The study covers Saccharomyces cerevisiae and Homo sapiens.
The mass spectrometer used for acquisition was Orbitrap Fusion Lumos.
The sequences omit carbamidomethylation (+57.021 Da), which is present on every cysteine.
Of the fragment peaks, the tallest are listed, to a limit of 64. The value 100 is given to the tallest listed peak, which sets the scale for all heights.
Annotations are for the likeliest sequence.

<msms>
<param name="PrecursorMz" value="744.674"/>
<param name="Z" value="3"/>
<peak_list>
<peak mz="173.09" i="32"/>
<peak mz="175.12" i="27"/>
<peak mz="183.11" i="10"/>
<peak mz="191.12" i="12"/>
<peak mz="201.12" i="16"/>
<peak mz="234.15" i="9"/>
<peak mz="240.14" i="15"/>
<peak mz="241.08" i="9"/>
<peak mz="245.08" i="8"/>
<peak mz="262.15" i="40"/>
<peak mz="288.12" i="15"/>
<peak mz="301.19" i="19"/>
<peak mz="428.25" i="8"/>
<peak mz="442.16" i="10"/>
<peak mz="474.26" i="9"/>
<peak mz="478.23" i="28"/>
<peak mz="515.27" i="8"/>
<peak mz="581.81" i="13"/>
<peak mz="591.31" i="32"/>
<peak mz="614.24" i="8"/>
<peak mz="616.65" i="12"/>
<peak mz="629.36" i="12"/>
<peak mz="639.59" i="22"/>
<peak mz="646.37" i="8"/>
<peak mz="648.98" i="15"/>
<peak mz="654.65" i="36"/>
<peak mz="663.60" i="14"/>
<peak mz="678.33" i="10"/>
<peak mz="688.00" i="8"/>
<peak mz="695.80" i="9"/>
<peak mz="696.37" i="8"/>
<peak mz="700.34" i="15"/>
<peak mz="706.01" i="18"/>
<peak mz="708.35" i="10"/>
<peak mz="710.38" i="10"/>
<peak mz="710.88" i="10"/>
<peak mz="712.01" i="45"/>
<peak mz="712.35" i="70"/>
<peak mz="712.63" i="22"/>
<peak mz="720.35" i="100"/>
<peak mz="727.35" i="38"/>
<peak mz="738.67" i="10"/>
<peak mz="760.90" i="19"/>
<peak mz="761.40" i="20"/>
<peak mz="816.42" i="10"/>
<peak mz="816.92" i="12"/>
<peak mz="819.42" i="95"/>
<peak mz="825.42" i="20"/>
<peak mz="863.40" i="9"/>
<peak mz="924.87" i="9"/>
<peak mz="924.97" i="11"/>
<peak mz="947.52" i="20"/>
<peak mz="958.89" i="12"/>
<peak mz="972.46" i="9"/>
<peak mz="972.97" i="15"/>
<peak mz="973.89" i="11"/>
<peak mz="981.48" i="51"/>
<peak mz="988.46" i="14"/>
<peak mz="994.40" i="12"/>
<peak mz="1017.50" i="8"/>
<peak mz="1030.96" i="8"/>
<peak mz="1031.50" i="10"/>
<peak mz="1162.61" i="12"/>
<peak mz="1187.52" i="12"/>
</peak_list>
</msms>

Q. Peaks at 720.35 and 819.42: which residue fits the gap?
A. Gap: 99.07 | Match: valine (V) | Residue mass: 99.07

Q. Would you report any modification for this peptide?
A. Reportable modification: yes; phosphorylation on S4.

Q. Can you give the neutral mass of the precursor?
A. 2231.000 Da, obtained as 3 × (m/z − 1.00728).

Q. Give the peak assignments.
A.
175.12 → y1
262.15 → y2
478.23 → y4
591.31 → y5
720.35 → y6
819.42 → y7
947.52 → y8
474.26 → y8^2+
1162.61 → y10
581.81 → y10^2+
710.38 → y12^2+
760.90 → y13^2+
825.42 → y14^2+
648.98 → y16^3+
173.09 → b2
288.12 → b3
816.42 → y14-18^2+
981.48 → y17-98^2+
614.24 → b6-98
1187.52 → b11-98
712.01 → p-98^3+
738.67 → p-18^3+
183.11 → internal LS-18
201.12 → internal LS
710.88 → y12^2+ isotope
712.35 → p-98^3+ isotope
761.40 → y13^2+ isotope
816.92 → y14-18^2+ isotope

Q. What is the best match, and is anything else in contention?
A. TADS[Phospho]QETKESQKVELSESR [0.95]